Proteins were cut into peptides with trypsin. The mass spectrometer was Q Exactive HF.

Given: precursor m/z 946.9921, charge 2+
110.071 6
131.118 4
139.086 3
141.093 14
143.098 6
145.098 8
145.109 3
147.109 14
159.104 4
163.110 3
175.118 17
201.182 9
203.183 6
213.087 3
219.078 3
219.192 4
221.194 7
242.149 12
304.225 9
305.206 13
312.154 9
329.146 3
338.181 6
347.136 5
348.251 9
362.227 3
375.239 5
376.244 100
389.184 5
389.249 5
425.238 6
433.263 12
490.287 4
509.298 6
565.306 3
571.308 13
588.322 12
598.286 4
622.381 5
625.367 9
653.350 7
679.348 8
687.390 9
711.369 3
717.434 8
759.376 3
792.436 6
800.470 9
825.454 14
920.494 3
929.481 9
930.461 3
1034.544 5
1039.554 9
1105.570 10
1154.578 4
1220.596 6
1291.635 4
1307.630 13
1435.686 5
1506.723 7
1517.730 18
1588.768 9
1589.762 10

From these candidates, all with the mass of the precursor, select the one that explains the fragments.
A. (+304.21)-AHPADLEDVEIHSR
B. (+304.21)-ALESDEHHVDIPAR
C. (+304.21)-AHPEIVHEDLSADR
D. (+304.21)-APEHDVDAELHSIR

Option D. Ion matches (b and y): 4 for A, 4 for B, 5 for C and 10 for D.

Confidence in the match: 0.99
Matched peaks:
110.071: immonium H
175.118: y1+
338.181: internal-LHS
348.251: a1+
375.239: y3+
376.244: b1+
625.367: y5+
759.376: y13++
825.454: y7+
1039.554: y9+
1154.578: y10+
1291.635: y11+
1517.730: y13+